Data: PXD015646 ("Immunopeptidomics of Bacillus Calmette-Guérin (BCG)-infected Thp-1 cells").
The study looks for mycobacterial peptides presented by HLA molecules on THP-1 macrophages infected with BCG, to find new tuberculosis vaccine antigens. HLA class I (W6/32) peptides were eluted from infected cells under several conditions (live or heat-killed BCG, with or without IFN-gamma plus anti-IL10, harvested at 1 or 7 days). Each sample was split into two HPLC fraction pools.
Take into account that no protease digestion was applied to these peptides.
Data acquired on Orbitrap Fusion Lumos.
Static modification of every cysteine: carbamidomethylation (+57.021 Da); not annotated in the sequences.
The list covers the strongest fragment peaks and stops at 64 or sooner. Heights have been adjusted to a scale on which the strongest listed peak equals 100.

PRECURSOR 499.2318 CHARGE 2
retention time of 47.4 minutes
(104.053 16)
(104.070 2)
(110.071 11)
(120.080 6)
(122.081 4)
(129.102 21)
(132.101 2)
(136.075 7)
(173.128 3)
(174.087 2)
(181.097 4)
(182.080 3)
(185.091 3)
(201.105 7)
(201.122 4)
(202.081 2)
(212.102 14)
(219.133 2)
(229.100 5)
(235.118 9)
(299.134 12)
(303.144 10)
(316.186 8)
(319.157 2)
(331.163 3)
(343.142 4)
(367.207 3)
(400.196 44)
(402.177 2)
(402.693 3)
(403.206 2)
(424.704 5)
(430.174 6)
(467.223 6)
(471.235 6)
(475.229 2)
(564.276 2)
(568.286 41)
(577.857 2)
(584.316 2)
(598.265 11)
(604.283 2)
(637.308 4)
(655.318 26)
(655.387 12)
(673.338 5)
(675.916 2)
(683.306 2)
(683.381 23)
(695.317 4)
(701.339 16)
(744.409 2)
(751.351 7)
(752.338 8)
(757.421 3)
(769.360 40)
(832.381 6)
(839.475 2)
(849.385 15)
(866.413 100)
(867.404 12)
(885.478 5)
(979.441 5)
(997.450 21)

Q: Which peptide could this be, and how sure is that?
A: MPNSPAPHF
Probability correct: 0.99

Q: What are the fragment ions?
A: {"y2": 303.144, "y3": 400.196, "y4": 471.235, "y5": 568.286, "y6": 655.318, "y7": 769.360, "y8": 866.413, "b2": 229.100, "b3": 343.142, "b4": 430.174, "b6": 598.265, "b7": 695.317, "b8": 832.381, "y6-H2O": 637.308, "y6-H2O(2+)": 319.157, "y7-H2O": 751.351, "y7-NH3": 752.338, "y8-NH3": 849.385, "y8-H2O(2+)": 424.704, "a2": 201.105, "a4": 402.177, "precursor": 997.450, "int. NS-CO": 174.087, "int. SP": 185.091, "int. NS": 202.081, "int. PN": 212.102, "int. PH": 235.118, "int. PNS": 299.134, "int. PAPH": 403.206, "int. PNSPA": 467.223, "int. PNSPAP": 564.276, "M immonium": 104.053, "H immonium": 110.071, "F immonium": 120.080}